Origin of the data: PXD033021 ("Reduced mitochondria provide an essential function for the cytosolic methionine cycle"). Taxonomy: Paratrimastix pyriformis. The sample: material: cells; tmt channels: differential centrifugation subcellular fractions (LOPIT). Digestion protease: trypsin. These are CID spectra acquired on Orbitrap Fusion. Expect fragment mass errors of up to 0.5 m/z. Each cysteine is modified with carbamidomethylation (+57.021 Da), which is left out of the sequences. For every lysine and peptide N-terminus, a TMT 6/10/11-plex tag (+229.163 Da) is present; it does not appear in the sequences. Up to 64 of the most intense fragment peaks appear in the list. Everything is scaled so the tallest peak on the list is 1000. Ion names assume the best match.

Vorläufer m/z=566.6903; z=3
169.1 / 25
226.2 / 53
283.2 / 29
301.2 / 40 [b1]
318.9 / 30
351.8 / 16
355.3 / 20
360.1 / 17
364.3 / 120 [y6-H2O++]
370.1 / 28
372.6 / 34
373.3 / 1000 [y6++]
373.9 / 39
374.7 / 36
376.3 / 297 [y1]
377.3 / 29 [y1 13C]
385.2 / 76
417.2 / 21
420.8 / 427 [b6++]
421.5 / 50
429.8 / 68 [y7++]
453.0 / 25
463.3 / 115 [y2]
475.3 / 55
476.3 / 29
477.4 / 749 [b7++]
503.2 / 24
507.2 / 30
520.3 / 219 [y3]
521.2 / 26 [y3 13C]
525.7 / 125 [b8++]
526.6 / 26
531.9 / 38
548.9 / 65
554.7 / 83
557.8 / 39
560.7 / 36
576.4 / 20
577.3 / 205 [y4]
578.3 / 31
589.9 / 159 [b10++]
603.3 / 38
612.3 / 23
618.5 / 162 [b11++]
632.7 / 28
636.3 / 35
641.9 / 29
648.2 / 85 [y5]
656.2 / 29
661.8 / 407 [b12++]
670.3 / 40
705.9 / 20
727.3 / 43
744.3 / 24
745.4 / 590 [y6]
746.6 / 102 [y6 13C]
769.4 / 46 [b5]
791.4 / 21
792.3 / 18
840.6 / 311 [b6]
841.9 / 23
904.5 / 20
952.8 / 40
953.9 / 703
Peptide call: AIELLALPAGGSK
Reliability: almost certain
Not ruled out: n/a
PTMs: only the fixed ones
Calculated mass: 1697.0493 Da
Backbone bonds with an ion: 9 of 12
Protein: Williams-beuren syndrome critical region protein (PAPYR_8298, A0ABQ8UDF0)
Residues whose order the peaks leave open: I2-L5